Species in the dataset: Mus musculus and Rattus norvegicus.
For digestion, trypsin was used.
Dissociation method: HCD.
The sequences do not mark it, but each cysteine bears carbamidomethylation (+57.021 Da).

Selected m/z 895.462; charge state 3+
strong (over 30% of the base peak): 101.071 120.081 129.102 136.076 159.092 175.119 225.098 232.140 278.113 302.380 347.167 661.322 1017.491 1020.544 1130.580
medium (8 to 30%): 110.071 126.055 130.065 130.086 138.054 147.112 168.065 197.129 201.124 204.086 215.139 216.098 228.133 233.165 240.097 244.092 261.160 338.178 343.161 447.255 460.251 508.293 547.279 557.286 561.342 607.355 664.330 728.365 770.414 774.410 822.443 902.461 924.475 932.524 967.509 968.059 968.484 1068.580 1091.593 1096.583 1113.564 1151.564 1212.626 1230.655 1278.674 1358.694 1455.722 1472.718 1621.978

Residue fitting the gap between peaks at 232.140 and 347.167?
The separation is 115.027, consistent with asparagine (N) with deamidation at residue mass 115.027.

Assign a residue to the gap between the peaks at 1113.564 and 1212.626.
The residue matching the gap of 99.062 is valine (V), residue mass 99.068.

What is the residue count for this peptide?
Length: 24 residues.

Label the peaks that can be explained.
y1 175.119; y2 232.140; y3 347.167; y4 460.251; y5 547.279; y6 661.322; y7 774.410; y8 902.461; y9 1017.491; y10 1130.580; y12 1358.694; y13 1472.718; y22++ 1230.655; b2 225.098; b3 338.178; b5 508.293; b6 607.355; b7 770.414; b10 1113.564; b10++ 557.286; b11 1212.626; b13 1455.722; b13++ 728.365; b9-H2O 967.509; b9-NH3 968.484; int SL 201.124; int SQ 216.098; int QV 228.133; int NE 244.092; int VNE 343.161; imm Q 101.071; imm H 110.071; imm Y 136.076

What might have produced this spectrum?
SHIGLVYSQQVNEVLDQLNSLN[+0.9840]GR [secure, 99%]